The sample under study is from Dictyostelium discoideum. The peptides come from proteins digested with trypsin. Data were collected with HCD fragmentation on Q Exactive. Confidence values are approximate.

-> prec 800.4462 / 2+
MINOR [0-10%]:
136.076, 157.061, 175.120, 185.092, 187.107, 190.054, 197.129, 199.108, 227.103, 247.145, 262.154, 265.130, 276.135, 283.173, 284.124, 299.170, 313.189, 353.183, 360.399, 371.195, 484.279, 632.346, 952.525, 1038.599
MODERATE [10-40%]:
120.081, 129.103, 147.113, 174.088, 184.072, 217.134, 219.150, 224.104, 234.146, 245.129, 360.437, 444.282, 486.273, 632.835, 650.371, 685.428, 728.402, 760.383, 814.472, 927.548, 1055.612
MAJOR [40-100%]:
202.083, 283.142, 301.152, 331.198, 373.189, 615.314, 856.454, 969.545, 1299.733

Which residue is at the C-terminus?
Residue: lysine (K).

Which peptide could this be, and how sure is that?
NSVPFQIELQIPSK, 99%

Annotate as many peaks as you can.
120.08 = Imm-F; 129.10 = y1-H2O; 147.11 = y1; 174.09 = a2; 184.07 = b2-H2O; 185.09 = internal PS; 187.11 = internal SV; 197.13 = internal VP; 202.08 = b2; 217.13 = internal PF-CO; 234.15 = y2; 245.13 = internal PF; 276.14 = internal FQ; 283.14 = b3-H2O; 284.12 = b3-NH3; 301.15 = b3; 313.19 = y3-H2O; 331.20 = y3; 353.18 = internal QIE-H2O; 371.20 = internal QIE; 373.19 = internal PFQ; 444.28 = y4; 484.28 = internal QIEL; 486.27 = internal PFQI; 615.31 = internal PFQIE; 650.37 = y11^2; 685.43 = y6; 728.40 = internal PFQIEL; 814.47 = y7; 927.55 = y8; 1055.61 = y9; 1299.73 = y11

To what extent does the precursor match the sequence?
Referenced to the computed m/z of 800.4407, the error is +6.9 ppm.

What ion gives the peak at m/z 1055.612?
m/z 1055.612 represents y9, namely the last 9 residues (QIELQIPSK), charge 1+.